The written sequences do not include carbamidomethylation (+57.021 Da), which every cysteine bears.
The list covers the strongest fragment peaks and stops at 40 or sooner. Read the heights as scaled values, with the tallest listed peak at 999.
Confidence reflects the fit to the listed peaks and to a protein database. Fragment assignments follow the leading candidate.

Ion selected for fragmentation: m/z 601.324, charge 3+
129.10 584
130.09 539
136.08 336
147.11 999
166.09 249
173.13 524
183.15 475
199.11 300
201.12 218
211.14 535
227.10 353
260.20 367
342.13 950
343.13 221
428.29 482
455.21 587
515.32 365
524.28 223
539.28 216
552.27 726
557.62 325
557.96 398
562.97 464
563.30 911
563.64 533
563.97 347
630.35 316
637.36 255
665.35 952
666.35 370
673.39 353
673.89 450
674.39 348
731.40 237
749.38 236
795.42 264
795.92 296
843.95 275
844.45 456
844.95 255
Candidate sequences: not identified
Observed mass: 1800.950 Da

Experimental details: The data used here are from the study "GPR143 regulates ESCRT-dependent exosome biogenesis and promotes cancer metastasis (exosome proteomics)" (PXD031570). Organism: Homo sapiens. Conditions of this sample: strain: MCF7; material: exosomes. The peptides were measured on Q Exactive. Fragments were measured at unit resolution, so match them within 0.5 m/z.